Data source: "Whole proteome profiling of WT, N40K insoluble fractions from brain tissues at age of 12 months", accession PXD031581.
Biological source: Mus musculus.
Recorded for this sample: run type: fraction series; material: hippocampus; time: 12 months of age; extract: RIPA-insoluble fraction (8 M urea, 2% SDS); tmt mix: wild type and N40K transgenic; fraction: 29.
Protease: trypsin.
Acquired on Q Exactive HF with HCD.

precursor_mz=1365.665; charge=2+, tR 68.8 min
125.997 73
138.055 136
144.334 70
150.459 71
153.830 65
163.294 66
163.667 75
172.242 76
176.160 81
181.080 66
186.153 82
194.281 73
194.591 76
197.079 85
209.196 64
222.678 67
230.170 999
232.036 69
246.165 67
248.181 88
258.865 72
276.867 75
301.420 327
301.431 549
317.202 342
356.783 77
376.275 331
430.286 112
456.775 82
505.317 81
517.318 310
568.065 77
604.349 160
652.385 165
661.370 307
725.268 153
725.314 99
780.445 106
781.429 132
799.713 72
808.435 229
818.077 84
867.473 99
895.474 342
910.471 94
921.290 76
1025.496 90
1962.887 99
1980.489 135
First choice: (tmt)-SLSSGFSPEEAQQQDEEFEK(tmt)
Reliability: 0.99
Molecular formula: C112[13C]8H182N26[15N]2O44
Calculated monoisotopic mass: 2729.3074 Da
Cleavages seen: 13 of 19
Protein's organism: Mus musculus
Residues the ladder does not order: P8-Q14
Peak annotations: 230.170 (whole tag), 317.202 (b1), 895.474 (b7), 376.275 (y1), 517.318 (b3), 661.370 (b5), 808.435 (b6), 652.385 (y3), 604.349 (b4), 781.429 (y4), 430.286 (b2), 780.445 (a6), 867.473 (a7), 910.471 (y5), 1025.496 (y6), 505.317 (y2)